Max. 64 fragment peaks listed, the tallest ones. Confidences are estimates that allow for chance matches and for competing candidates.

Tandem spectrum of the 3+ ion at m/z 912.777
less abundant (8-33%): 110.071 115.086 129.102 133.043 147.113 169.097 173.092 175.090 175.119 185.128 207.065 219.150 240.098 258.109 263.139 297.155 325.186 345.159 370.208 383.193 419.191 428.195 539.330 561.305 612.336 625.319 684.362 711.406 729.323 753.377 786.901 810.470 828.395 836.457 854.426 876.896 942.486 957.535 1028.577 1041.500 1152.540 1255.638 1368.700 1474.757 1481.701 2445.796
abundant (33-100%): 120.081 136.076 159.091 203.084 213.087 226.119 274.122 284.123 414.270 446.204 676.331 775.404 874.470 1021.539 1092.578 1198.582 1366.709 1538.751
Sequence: AMAATPADVIEQPDAYAFVVDM[+15.9949]PGIK
Assignment confidence: 99%
Intensity explained: 72%
Cleavages seen: 16 of 25
Protein match: (rape) hypothetical protein (DARMORV10_A10P25740.1, I7DDY9)
Protein's organism: Brassica napus
Peak identities: 147.11 -> y1; 414.27 -> y4; 561.31 -> y5; 676.33 -> y6; 775.40 -> y7; 874.47 -> y8; 1021.54 -> y9; 1092.58 -> y10; 1255.64 -> y11; 1538.75 -> y14; 203.08 -> b2; 274.12 -> b3; 345.16 -> b4; 446.20 -> b5; 729.32 -> b8; 828.40 -> b9; 1198.58 -> b12; 1481.70 -> b15; 129.10 -> y1-18; 612.34 -> y6-64; 711.41 -> y7-64; 810.47 -> y8-64; 957.54 -> y9-64; 1028.58 -> y10-64; 1474.76 -> y14-64; 428.20 -> b5-18; 175.09 -> a2; 169.10 -> internal-PA; 173.09 -> internal-AT; 213.09 -> internal-PD; 226.12 -> internal-QP; 240.10 -> internal-EQ-18; 258.11 -> internal-EQ; 284.12 -> internal-PAD; 383.19 -> internal-PADV; 625.32 -> internal-PADVIE; 120.08 -> F immonium; 136.08 -> Y immonium

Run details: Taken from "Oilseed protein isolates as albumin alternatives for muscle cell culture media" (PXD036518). The sample: organism: Brassica napus; material: rapeseed protein isolate; extract: alkaline extraction, acid precipitation, soluble at pH 7.2, ultrafiltration 3 kDa. Protease used: trypsin. MS/MS on Orbitrap Exploris 480, fragmentation by HCD.